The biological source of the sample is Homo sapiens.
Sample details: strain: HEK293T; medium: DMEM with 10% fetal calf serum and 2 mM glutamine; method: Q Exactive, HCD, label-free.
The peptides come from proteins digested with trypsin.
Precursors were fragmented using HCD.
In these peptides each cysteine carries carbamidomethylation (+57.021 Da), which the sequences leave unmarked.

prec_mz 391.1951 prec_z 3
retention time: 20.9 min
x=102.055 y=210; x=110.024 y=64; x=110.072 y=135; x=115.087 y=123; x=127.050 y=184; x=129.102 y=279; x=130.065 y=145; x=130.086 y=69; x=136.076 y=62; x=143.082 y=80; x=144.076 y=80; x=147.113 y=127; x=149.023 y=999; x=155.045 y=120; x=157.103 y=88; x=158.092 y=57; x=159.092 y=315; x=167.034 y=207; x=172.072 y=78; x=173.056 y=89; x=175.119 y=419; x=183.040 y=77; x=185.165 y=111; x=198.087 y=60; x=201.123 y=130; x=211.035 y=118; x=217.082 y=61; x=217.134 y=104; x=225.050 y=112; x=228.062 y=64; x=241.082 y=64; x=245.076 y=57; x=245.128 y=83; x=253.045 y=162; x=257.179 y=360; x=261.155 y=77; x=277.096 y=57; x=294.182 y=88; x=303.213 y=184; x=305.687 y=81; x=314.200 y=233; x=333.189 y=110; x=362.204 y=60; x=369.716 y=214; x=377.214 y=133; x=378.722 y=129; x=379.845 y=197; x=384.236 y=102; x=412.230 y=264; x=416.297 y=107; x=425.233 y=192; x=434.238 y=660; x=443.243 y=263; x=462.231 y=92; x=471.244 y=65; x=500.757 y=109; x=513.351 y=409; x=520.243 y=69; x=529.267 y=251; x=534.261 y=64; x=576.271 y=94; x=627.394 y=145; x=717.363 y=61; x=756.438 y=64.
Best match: NGDEENPLKR
Confidence: 99%
PTMs: none; Formula: C47H78N16O19; From protein: RNA-binding protein 5 (RBM5, P52756); Location: 605-614; Species: Homo sapiens; Measured neutral mass: 1170.563 Da
Explained peaks: immonium E 102.055 | a2 144.076 | b2-NH3 155.045 | y1-NH3 158.092 | b2 172.072 | y1 175.119 | y4(2+) 257.179 | y2 303.213 | y5-NH3(2+) 305.687 | y5(2+) 314.200 | y6-H2O(2+) 369.716 | y6(2+) 378.722 | y3 416.297 | y7-H2O(2+) 434.238 | y7(2+) 443.243 | y8(2+) 500.757 | y4 513.351 | y9(2+) 529.267 | y5 627.394 | y6 756.438